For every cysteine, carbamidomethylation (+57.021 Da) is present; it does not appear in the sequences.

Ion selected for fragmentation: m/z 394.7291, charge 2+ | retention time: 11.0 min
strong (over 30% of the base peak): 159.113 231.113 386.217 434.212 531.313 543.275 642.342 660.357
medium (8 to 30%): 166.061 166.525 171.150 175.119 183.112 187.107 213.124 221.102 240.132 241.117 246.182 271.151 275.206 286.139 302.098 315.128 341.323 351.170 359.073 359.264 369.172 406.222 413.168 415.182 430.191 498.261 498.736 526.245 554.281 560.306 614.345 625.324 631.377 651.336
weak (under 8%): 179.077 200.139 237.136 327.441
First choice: KEGDIVK
Reliability: 0.90
Modifications: none | Formula: C34H61N9O12 | Share of listed intensity explained: 50% | Backbone bonds with an ion: 5 of 6 | Neutral mass: 787.444 Da
Ion assignments: b2-H2O 240.132 | b2-NH3 241.117 | y2 246.182 | int(GDI) 286.139 | int(EGD) 302.098 | y3 359.264 | prec-NH3 2+ 386.217 | b4-NH3 413.168 | int(EGDI) 415.182 | b4 430.191 | b5-NH3 526.245 | y5 531.313 | b5 543.275 | a6 614.345 | b6-NH3 625.324 | b6 642.342 | y6 660.357

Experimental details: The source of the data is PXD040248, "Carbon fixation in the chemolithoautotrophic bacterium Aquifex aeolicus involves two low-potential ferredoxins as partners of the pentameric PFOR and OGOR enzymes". Sample origin: Aquifex aeolicus. Protease used: trypsin. MS/MS on Q Exactive, fragmentation by HCD.